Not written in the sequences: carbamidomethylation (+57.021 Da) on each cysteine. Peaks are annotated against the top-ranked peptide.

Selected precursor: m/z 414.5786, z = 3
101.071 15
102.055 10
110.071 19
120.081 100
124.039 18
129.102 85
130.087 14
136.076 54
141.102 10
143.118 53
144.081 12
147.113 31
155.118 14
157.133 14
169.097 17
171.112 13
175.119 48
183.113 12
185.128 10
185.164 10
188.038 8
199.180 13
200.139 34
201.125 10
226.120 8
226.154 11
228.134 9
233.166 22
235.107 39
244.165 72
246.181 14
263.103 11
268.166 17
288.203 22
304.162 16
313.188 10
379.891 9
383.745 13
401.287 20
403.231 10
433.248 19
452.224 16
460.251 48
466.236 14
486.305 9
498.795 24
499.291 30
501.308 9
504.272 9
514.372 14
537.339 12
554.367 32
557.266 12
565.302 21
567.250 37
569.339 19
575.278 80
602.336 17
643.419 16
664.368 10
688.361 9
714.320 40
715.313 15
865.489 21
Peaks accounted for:
- y1 +R, 175.12
- y2 +E, 304.16
- y3 +V, 403.23
- y4 +G, 460.25
- y5 +D, 575.28
- y6 +L, 688.36
- b5, 554.37
- y5-H2O, 557.27
- b5-NH3, 537.34
- imm. Q, 101.07
- imm. E, 102.06
Proposed sequence: KIIQALDGVER - confident, 99%
Modifications: none
Chemical formula: C54H96N16O17
Bonds covered: 6 of 10
Order not shown by the fragments: K1-A5

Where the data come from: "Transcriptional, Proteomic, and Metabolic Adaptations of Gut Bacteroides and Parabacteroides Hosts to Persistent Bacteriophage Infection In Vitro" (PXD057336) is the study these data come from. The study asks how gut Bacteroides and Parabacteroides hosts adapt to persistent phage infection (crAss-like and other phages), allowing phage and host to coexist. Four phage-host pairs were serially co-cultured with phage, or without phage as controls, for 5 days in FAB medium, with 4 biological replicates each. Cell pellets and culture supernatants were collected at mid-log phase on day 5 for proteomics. Protease: trypsin. The instrument in this experiment was Orbitrap Exploris 480; ions were fragmented by HCD.